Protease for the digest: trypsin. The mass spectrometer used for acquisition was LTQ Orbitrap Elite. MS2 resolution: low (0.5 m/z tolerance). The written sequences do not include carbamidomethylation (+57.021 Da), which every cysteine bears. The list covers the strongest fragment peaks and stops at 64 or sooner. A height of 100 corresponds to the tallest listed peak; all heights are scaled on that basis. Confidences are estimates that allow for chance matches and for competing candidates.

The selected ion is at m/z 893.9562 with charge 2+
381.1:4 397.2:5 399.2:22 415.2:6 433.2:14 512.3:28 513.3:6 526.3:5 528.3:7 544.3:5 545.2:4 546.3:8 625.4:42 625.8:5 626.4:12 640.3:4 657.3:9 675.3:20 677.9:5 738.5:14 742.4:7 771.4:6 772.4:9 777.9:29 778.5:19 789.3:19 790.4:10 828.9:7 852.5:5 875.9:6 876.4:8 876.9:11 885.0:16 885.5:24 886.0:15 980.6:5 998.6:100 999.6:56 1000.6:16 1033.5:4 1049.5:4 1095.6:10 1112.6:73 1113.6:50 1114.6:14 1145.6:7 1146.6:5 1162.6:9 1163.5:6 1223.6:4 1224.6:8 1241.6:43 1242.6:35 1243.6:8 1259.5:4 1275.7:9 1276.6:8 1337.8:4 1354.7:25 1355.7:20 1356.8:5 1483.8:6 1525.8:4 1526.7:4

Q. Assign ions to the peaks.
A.
y8	998.6
y9	1112.6
y8 iso1	999.6
y9 iso1	1113.6
y10	1241.6
y5	625.4
y10 iso1	1242.6
y13²⁺	777.9
y4	512.3
y11	1354.7
y3	399.2
y11 iso1	1355.7
b6	675.3
b7	789.3
precursor-H2O²⁺	885.0
b4	433.2
y6	738.5
y9-NH3	1095.6
b7 iso1	790.4
b7-NH3	772.4
b11	1275.7
b6-H2O	657.3
b10	1162.6
y10-NH3	1224.6
b5	546.3
b11 iso1	1276.6
b10-NH3	1145.6
y12²⁺	742.4
b5-H2O	528.3
b7-H2O	771.4
b10 iso1	1163.5
b4-H2O	415.2
y4 iso1	513.3
y12	1483.8
y11²⁺	677.9
y8-H2O	980.6
b10-NH3 iso1	1146.6
y3-H2O	381.1
y10-H2O	1223.6
b13	1525.8
b9	1049.5
b13 iso1	1526.7
y11-NH3	1337.8

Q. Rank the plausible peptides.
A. MTAELENPYILLHDK (confident)

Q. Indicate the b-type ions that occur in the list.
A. b4, b5, b6, b7, b9, b10, b11 and b13.

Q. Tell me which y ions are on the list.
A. y3, y4, y5, y6, y8, y9, y10, y11, y12 and y13.